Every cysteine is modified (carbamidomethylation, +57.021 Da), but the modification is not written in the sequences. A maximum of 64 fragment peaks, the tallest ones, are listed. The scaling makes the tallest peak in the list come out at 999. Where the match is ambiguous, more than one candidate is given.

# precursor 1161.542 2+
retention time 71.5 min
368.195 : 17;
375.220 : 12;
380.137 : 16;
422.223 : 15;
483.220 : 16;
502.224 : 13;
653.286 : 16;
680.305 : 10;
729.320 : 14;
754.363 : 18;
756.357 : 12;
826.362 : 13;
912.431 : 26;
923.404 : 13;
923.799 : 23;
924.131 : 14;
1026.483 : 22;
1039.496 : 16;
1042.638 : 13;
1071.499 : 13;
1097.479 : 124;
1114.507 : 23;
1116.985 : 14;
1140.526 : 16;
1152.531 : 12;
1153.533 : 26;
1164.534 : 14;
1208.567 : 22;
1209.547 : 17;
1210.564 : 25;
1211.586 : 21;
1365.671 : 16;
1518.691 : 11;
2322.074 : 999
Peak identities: 375.22 [y3 +LDK]; 754.36 [y6 +ESY]; 1208.57 [y10]; 1114.51 [b11]; 1211.59 [b12 +P]; 368.20 [b4-H2O]; 483.22 [b5-H2O]; 826.36 [b8-H2O]; 1097.48 [b11-NH3]; 1152.53 [prec-H2O^2]; 2322.07 [prec]
Peptide: GQSIDTNQNGVPDELESYLDK (prob. 0.60)
Precursor neutral mass: 2321.069 Da

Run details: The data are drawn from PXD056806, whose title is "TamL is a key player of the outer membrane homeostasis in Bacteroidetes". The sample was prepared from Flavobacterium johnsoniae. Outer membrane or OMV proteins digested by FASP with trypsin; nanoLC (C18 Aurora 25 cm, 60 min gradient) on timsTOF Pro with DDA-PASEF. Digestion protease: trypsin. Mass spectrometer used: timsTOF Pro.